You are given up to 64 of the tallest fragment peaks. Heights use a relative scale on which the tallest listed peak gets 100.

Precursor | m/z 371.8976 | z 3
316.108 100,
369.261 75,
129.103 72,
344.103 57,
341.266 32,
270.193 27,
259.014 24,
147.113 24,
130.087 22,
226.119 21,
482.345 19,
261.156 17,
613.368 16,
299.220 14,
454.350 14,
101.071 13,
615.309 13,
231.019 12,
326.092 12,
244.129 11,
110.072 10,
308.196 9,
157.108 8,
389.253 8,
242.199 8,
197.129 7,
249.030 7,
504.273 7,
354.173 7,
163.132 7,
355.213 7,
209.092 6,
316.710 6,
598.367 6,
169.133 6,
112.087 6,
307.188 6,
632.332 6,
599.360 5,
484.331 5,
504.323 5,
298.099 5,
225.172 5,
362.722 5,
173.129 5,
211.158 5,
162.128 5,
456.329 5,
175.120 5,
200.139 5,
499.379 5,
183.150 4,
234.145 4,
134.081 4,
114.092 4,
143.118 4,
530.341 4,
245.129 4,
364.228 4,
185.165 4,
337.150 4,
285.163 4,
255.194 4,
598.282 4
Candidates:
1) RLVIQDKNK: secure, 99%
Molecular formula: C48H88N16O14
Calculated mass: 1112.6666 Da
Explained intensity: 45%
Source protein: Large ribosomal subunit protein uL18 (RPL5, P46777)
Position in protein: 35-43
Stretches of unproven order: R1-L2
Fragment ions:
316.108 100 <?>,
369.261 75 <b3>,
129.103 72 <y1-H2O>,
344.103 57 <?>,
341.266 32 <a3>,
270.193 27 <b2>,
259.014 24 <?>,
147.113 24 <y1>,
130.087 22 <y1-NH3>,
226.119 21 <?>,
482.345 19 <b4>,
261.156 17 <y2>,
613.368 16 <?>,
299.220 14 <?>,
454.350 14 <a4>,
101.071 13 <Imm-Q>,
615.309 13 <y5-NH3>,
231.019 12 <?>,
326.092 12 <?>,
244.129 11 <y2-NH3>,
110.072 10 <?>,
308.196 9 <?>,
157.108 8 <?>,
389.253 8 <y3>,
242.199 8 <a2>,
197.129 7 <?>,
249.030 7 <?>,
504.273 7 <y4>,
354.173 7 <?>,
163.132 7 <?>,
355.213 7 <?>,
209.092 6 <?>,
316.710 6 <?>,
598.367 6 <?>,
169.133 6 <?>,
112.087 6 <Imm-R-NH3>,
307.188 6 <?>,
632.332 6 <y5>,
599.360 5 <?>,
484.331 5 <?>,
504.323 5 <?>,
298.099 5 <?>,
225.172 5 <?>,
362.722 5 <?>,
173.129 5 <?>,
211.158 5 <?>,
162.128 5 <?>,
456.329 5 <?>,
175.120 5 <?>,
200.139 5 <?>,
499.379 5 <?>,
183.150 4 <?>,
234.145 4 <?>,
134.081 4 <?>,
114.092 4 <?>,
143.118 4 <?>,
530.341 4 <?>,
245.129 4 <?>,
364.228 4 <?>,
185.165 4 <?>,
337.150 4 <?>,
285.163 4 <?>,
255.194 4 <?>,
598.282 4 <?>

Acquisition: Organism(s): Homo sapiens. The sample: method: Q Exactive, LC-MS/MS. Proteins were proteolysed with trypsin. The fragmentation method was HCD.